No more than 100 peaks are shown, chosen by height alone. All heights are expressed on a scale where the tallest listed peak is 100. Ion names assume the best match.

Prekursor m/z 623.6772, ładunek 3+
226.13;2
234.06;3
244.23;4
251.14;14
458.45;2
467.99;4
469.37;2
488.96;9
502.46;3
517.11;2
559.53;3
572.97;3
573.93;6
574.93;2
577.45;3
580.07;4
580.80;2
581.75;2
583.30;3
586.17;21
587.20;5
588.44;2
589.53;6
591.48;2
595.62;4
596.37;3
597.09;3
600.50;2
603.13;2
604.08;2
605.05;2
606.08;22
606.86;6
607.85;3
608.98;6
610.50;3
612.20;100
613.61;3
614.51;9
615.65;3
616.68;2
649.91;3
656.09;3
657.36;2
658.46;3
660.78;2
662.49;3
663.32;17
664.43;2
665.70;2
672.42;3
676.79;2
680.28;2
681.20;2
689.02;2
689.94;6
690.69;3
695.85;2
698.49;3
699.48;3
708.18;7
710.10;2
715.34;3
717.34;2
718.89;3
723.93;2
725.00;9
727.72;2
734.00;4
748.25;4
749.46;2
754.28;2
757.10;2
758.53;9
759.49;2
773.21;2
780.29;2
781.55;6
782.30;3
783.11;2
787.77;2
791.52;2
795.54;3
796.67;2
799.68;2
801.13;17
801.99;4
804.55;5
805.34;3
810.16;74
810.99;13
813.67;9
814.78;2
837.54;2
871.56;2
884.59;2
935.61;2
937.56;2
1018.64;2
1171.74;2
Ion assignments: y2 at 244.23; b2 at 251.14; y16(3+) or y10(2+) at 586.17; y12-H2O(2+) at 663.32; y12(2+) at 672.42; b7 at 698.49; y14(2+) at 781.55; b8 at 795.54; y15-H2O(2+) at 801.13; y15(2+) at 810.16; b15(2+) at 813.67
Top candidate: LHGFAATPHTQLHTLPK (99%)
Modifications: none | Formula: C86H133N25O22 | Monoisotopic mass: 1868.0057 Da | Mass error: +2.2 ppm | Explained intensity: 30% | Source protein: Uncharacterized protein (CHLRE_16g661050v5, A8J8P4) | Neutral mass: 1868.010 Da

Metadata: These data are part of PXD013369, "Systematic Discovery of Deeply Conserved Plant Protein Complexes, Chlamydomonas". The biological material was derived from Chlamydomonas reinhardtii. Conditions of this sample: run type: fraction series; strain: UTEX 2337 (cell wall-less); material: whole cells; extract: nuclear extract (CelLytic PN kit); method: size exclusion fractionation (BioSep-SEC-s4000), Orbitrap Fusion; fraction: 27. The protein sample was treated with trypsin for digestion. The fragment scans are low resolution (about ±0.5 m/z).